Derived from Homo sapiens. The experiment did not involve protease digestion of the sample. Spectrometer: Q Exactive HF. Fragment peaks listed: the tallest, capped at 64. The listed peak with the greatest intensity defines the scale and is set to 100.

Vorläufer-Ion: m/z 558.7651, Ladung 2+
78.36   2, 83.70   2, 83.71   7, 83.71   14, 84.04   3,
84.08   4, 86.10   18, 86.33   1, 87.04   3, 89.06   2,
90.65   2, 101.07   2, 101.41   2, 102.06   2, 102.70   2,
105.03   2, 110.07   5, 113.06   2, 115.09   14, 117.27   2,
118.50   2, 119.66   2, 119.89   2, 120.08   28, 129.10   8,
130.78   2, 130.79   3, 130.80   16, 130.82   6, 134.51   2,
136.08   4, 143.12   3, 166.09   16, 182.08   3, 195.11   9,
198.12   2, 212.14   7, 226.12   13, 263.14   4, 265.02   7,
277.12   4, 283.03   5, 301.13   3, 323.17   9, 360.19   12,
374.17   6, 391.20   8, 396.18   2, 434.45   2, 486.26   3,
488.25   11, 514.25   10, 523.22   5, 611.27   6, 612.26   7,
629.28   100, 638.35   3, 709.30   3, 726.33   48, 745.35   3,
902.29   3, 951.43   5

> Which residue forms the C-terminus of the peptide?
Phenylalanine, i.e. F.

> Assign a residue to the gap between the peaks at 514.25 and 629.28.
Peak-to-peak difference 115.03; matches aspartate (D), residue mass 115.03.

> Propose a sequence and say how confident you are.
RGWNDPPQF [0.99]

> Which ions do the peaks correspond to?
84.04: immonium Q-NH3; 101.07: immonium Q; 120.08: immonium F; 166.09: y1; 195.11: internal PP; 198.12: internal PQ-CO; 226.12: internal PQ; 277.12: y2-NH3; 301.13: internal WN; 323.17: internal PPQ; 374.17: y3-NH3; 391.20: y3; 486.26: a4; 488.25: y4; 514.25: b4; 611.27: b5-H2O; 612.26: b5-NH3; 629.28: b5; 709.30: b6-NH3; 726.33: b6; 951.43: b8

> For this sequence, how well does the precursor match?
The calculated m/z is 558.7647, so the error is +0.7 ppm.